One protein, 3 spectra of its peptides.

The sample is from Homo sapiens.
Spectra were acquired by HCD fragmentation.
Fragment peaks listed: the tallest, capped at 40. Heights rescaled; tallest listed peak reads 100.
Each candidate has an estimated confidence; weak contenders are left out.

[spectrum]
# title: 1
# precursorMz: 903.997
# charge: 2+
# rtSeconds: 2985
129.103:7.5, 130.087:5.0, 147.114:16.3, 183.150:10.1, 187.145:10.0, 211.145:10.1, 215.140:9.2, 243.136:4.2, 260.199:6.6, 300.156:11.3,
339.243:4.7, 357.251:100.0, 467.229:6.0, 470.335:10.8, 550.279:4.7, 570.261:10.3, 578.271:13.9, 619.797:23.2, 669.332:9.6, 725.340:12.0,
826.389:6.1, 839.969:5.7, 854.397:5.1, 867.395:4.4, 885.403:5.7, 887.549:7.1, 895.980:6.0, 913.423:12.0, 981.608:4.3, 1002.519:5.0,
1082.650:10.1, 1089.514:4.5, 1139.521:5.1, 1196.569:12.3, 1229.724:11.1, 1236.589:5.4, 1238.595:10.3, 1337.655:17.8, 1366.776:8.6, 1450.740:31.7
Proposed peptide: AGPSQHFTSPEVVIPLK 99%
Assignments: 129.10 -> y1-H2O; 130.09 -> y1-NH3; 147.11 -> y1; 183.15 -> int IP-CO; 211.15 -> int IP; 260.20 -> y2; 339.24 -> y3-H2O; 357.25 -> y3; 470.34 -> y4; 550.28 -> a6; 570.26 -> b11²⁺; 578.27 -> b6; 619.80 -> b12²⁺; 669.33 -> b13²⁺; 725.34 -> b7; 826.39 -> b8; 839.97 -> y15²⁺; 913.42 -> b9; 981.61 -> y9; 1082.65 -> y10; 1139.52 -> b11; 1229.72 -> y11; 1238.60 -> b12; 1337.66 -> b13; 1366.78 -> y12; 1450.74 -> b14

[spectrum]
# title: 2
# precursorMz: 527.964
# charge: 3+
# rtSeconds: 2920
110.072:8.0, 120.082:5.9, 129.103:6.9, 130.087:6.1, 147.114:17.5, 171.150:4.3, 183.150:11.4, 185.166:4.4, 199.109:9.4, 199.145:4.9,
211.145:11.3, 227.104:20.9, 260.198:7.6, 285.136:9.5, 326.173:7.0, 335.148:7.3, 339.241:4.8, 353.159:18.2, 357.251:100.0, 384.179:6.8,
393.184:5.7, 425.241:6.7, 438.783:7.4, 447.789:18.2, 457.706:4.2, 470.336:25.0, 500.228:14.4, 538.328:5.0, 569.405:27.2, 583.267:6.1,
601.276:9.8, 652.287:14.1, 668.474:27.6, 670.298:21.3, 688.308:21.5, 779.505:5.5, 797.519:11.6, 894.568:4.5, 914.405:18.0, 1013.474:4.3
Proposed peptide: SQHFTSPEVVIPLK 99%
Assignments: 110.07 -> imm. H; 120.08 -> imm. F; 129.10 -> y1-H2O; 130.09 -> y1-NH3; 147.11 -> y1; 171.15 -> int VV-CO; 183.15 -> int IP-CO; 199.11 -> int PE-CO; 199.15 -> int VV; 211.15 -> int IP; 227.10 -> int PE; 260.20 -> y2; 285.14 -> int HF; 326.17 -> int PEV; 335.15 -> b3-H2O; 339.24 -> y3-H2O; 353.16 -> b3; 357.25 -> y3; 384.18 -> b7-H2O²⁺; 393.18 -> b7²⁺; 425.24 -> int PEVV; 438.78 -> y8-H2O²⁺; 447.79 -> y8²⁺; 457.71 -> b8²⁺; 470.34 -> y4; 500.23 -> b4; 538.33 -> int PEVVI; 569.41 -> y5; 583.27 -> b5-H2O; 601.28 -> b5; 668.47 -> y6; 670.30 -> b6-H2O; 688.31 -> b6; 779.51 -> y7-H2O; 797.52 -> y7; 894.57 -> y8; 914.41 -> b8; 1013.47 -> b9

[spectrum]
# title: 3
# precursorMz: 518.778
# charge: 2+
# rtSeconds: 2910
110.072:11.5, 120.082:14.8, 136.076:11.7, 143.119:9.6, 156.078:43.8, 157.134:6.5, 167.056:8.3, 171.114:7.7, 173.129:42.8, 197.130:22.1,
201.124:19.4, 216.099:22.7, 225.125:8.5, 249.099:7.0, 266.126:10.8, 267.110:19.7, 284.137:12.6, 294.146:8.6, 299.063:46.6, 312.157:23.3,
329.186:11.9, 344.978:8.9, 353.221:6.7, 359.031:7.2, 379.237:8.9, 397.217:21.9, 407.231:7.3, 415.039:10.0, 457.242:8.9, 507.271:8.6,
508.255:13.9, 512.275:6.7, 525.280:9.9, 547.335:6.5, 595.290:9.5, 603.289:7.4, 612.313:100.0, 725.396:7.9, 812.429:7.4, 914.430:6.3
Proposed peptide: (-17.03)-QISLSQLQH 99%
Assignments: 110.07 -> imm. H; 156.08 -> y1; 173.13 -> int IS-CO; 197.13 -> a2; 201.12 -> int IS; 216.10 -> int SQ; 225.13 -> b2; 266.13 -> y2-H2O; 267.11 -> y2-NH3; 284.14 -> y2; 294.15 -> b3-H2O; 312.16 -> b3; 329.19 -> int LSQ; 397.22 -> y3; 407.23 -> b4-H2O; 457.24 -> int SQLQ; 507.27 -> y4-H2O; 508.26 -> y4-NH3; 512.28 -> b5; 525.28 -> y4; 595.29 -> y5-NH3; 612.31 -> y5; 725.40 -> y6; 812.43 -> y7

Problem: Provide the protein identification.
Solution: Disintegrin and metalloproteinase domain-containing protein 21 (ADAM21, Q9UKJ8).

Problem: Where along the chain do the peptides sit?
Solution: AGPSQHFTSPEVVIPLK (31-47), SQHFTSPEVVIPLK (34-47), QISLSQLQH (284-292).

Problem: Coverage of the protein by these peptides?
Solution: Covered: 26 of 722 residues = 4%.